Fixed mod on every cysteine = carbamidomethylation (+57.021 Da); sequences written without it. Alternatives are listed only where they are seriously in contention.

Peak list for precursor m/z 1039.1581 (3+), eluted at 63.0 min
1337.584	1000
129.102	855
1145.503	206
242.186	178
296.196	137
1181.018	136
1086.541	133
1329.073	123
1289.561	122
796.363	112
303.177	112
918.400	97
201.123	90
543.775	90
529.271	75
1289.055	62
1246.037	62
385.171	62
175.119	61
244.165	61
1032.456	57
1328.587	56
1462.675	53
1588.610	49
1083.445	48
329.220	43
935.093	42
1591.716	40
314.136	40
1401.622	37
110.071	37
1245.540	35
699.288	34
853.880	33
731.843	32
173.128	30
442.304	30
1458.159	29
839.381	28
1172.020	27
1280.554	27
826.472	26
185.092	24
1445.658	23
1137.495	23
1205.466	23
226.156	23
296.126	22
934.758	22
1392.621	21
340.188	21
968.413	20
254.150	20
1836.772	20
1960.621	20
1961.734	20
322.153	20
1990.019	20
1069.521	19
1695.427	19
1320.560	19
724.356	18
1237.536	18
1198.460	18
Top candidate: LSLKPSEAPELDEDEGFGDWSQRPEQR
Probability: 0.99
Modifications: none; Explained intensity: 72%; Backbone bonds with an ion: 16 of 26; Source protein: Lymphocyte-specific protein 1 (LSP1, P33241); Organism: Homo sapiens; Measured neutral mass: 3114.452 Da
Interpreted peaks:
173.128  a2
175.119  y1
185.092  int. PS
201.123  b2
226.156  int. KP
242.186  int. LK
296.126  int. PSE-H2O
296.196  b3-H2O
303.177  y2
314.136  int. PSE
329.220  int. SLK
340.188  int. PEL
385.171  int. PSEA
442.304  b4
529.271  y4
543.775  y8 2+
731.843  y12 2+
796.363  y13 2+
826.472  b8
853.880  y14 2+
918.400  y15 2+
934.758  y24 3+
935.093  y24 3+ iso1
1032.456  y17 2+
1069.521  y8-NH3
1086.541  y8
1145.503  y19 2+
1172.020  y20-H2O 2+
1181.018  y20 2+
1245.540  y21 2+
1246.037  y21 2+ iso1
1280.554  y22-NH3 2+
1289.055  y22 2+
1289.561  y22 2+ iso1
1328.587  y23-H2O 2+
1329.073  y23-NH3 2+
1337.584  y23 2+
1392.621  y24-H2O 2+
1401.622  y24 2+
1445.658  y12-NH3
1462.675  y12
1591.716  y13

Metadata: The sample material stems from Homo sapiens. Sample conditions: clinical group: histologically normal; time: adult; material: B cells; extract: basic reversed-phase peptide fractionation; method: basic reversed-phase fractionation, LTQ Orbitrap Elite; fraction: 05. How were the ions fragmented? By HCD.